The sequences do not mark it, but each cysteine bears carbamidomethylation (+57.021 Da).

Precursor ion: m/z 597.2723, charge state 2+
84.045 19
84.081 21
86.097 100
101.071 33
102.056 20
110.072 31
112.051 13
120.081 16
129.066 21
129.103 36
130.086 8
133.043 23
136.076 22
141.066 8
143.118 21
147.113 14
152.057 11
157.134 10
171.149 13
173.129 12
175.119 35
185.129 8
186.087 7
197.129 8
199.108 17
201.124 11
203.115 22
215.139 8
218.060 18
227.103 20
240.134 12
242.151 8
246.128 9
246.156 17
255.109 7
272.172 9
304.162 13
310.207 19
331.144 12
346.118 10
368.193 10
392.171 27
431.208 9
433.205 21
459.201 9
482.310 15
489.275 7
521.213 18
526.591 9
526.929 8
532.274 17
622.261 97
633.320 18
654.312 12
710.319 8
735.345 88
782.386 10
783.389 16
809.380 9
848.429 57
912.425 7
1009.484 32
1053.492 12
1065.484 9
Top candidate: GAGCLITEGCR [99%]
Chemical formula: C46H80N16O17S2
Mass error: -2.4 ppm
Bond coverage: 8 of 10
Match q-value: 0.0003
Protein: Succinate dehydrogenase [ubiquinone] flavoprotein subunit, mitochondrial (Sdha, Q8K2B3)
Assigned peaks: {"84.045": "Imm-E-H2O", "86.097": "Imm-L/I", "101.071": "a2+", "102.056": "Imm-E", "129.066": "b2+", "133.043": "Imm-C(cam)", "175.119": "y1+", "186.087": "b3+", "197.129": "internal IT-H2O", "215.139": "internal IT", "218.060": "internal GC", "331.144": "internal GCL", "346.118": "b4+", "392.171": "y3+", "431.208": "a5+", "459.201": "b5+", "521.213": "y4+", "622.261": "y5+", "735.345": "y6+", "848.429": "y7+", "1065.484": "y9+"}

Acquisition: The analysed material came from Mus musculus. The sample: strain: NOD; material: pancreatic islets. The peptides come from proteins digested with trypsin. MS/MS acquired on timsTOF. Processing: isotope clusters collapsed and converted to charge 1; other peaks left as measured.